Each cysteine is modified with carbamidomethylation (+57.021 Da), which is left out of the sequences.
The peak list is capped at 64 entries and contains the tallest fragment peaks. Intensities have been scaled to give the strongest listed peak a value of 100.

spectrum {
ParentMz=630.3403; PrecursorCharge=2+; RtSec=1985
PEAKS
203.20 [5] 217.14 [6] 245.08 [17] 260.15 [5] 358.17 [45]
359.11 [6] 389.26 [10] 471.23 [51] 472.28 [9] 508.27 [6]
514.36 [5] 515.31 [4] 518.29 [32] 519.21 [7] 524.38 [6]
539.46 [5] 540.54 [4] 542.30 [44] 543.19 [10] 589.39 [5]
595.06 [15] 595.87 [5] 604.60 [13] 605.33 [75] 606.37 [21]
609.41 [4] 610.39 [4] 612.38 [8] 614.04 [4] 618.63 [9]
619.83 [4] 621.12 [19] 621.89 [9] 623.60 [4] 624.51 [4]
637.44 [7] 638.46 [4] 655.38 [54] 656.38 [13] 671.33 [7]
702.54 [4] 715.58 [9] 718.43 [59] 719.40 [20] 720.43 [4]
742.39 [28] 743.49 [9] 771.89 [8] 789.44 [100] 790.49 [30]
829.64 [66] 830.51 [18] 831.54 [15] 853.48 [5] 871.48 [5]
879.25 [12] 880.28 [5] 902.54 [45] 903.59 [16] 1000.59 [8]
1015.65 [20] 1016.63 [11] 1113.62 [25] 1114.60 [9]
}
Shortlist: {"DELLAISEELK": "very high"}
Modified residues: none
Chemical formula: C55H94N12O21
Theoretical neutral mass: 1258.6656 Da
Share of listed intensity explained: 75%
Residues whose order the peaks leave open: D1-E2
What each peak is: a2 = 217.14, b2 = 245.08, y2 = 260.15, b3 = 358.17, b3 isotope = 359.11, y3 = 389.26, b4 = 471.23, b4 isotope = 472.28, y9 2+ = 508.27, a5 = 514.36, y4 = 518.29, y4 isotope = 519.21, b5-H2O = 524.38, b5 = 542.30, b5 isotope = 543.19, y5 = 605.33, y5 isotope = 606.37, b6-H2O = 637.44, b6-H2O isotope = 638.46, b6 = 655.38, b6 isotope = 656.38, y6 = 718.43, y6 isotope = 719.40, b7 = 742.39, b7 isotope = 743.49, y7 = 789.44, y7 isotope = 790.49, b8-H2O = 853.48, b8 = 871.48, y8 = 902.54, y8 isotope = 903.59, b9 = 1000.59, y9 = 1015.65, y9 isotope = 1016.63, b10 = 1113.62, b10 isotope = 1114.60

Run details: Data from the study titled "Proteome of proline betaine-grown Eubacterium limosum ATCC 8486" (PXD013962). Sample species: Eubacterium limosum. Anaerobic cultures harvested at OD600 0.45; cryogrinding, RIPA and urea/thiourea lysis, TCA precipitation, trypsin digestion; 2D LC (high-pH C18, 8 fractions, then low-pH C18) on Orbitrap Fusion with CID/ETD ion-trap MS2. The protease used was trypsin. Acquired on Orbitrap Fusion. Fragment tolerance: 0.5 m/z.